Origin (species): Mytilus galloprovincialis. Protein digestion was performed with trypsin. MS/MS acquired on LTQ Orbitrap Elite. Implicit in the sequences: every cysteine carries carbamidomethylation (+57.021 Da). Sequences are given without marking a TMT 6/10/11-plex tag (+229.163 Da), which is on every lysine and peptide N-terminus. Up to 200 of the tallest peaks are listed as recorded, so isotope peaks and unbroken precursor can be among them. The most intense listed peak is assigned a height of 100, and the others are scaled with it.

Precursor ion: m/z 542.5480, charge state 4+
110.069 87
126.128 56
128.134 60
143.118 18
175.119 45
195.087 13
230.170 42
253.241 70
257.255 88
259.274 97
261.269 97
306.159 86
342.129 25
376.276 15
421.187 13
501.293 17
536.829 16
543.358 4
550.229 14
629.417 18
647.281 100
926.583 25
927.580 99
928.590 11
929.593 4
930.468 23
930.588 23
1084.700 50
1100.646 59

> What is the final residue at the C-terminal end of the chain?
The residue is arginine (R).

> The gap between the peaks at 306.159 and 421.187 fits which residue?
Delta = 115.028; match: aspartate (D) (residue mass 115.027).

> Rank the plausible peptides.
1. GNKENVHGLIPEDMR (firm)

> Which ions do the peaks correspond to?
175.119 y1, 306.159 y2, 421.187 y3, 550.229 y4, 647.281 y5, 930.468 y8, 501.293 b5^2, 1100.646 b6, 342.129 int. PED, 110.069 imm H, 230.170 intact tag, 126.128 reporter, 128.134 reporter

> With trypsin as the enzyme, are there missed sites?
1 missed: after K3.